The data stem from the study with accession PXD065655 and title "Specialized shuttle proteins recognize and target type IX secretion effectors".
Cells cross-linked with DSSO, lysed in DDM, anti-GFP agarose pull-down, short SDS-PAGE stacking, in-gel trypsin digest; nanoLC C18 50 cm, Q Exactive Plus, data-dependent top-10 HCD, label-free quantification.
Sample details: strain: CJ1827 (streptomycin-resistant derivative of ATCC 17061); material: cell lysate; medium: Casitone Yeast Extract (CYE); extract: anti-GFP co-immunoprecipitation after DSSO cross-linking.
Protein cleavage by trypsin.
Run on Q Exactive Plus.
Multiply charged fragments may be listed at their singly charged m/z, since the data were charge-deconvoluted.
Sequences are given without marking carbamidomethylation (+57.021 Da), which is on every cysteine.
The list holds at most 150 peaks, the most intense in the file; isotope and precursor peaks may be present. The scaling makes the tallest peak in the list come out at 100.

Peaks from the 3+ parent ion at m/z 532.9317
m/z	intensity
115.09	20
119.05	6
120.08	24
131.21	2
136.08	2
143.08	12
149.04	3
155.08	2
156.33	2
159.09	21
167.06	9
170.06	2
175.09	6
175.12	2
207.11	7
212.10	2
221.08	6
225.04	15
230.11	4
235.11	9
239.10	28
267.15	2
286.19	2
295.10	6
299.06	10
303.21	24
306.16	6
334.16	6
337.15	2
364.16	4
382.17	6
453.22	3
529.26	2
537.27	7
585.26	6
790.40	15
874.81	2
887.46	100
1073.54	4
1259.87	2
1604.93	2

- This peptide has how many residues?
  Its length is 14 residues.

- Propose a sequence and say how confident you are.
  AASFFWPGSDIDKR [secure]

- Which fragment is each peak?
  a2 115.09, immonium F 120.08, b2 143.08, internal PG 155.08, immonium W 159.09, y1 175.12, internal SF-CO 207.11, b3-H2O 212.10, b3 230.11, internal SF 235.11, y2-NH3 286.19, y2 303.21, internal FW-CO 306.16, internal FW 334.16, internal SFF-H2O 364.16, internal SFF 382.17, y9++ 537.27, y7 790.40, y8 887.46, y9 1073.54

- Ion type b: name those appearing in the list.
  b2 and b3.

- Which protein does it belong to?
  Alkaline phosphatase D (SAMN05444388_10154, A0A1M5FQN9), residues 133 to 146.